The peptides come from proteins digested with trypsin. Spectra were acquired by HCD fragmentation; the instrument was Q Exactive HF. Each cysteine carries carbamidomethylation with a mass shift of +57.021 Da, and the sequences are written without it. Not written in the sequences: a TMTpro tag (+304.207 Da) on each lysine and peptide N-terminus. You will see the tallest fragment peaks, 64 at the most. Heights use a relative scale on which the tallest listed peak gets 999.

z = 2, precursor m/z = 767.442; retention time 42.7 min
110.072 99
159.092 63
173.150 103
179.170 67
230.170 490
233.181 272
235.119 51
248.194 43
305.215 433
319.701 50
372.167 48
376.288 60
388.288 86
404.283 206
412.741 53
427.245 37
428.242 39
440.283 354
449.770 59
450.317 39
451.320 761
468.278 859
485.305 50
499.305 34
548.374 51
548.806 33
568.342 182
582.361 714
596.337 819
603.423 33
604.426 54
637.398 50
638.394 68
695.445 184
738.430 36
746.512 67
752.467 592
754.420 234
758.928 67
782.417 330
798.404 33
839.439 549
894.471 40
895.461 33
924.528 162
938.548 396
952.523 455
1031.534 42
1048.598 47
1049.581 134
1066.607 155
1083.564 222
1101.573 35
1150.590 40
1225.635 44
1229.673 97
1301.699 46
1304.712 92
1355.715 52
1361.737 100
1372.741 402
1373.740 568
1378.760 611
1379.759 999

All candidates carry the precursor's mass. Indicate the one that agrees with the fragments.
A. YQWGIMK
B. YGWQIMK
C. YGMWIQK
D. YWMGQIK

Option A: YQWGIMK. Matched fragment ions of the b and y series: 12 for A, 8 for B, 4 for C and 4 for D.

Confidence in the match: 99%
Marked peaks: {"159.09": "W immonium", "305.22": "whole tag", "372.17": "internal-QWG", "440.28": "a1", "451.32": "y1", "468.28": "b1", "568.34": "a2", "582.36": "y2", "596.34": "b2", "695.45": "y3", "752.47": "y4", "754.42": "a3", "758.93": "precursor-NH3²⁺", "782.42": "b3", "839.44": "b4", "924.53": "a5", "938.55": "y5", "952.52": "b5", "1049.58": "y6-NH3", "1066.61": "y6", "1083.56": "b6"}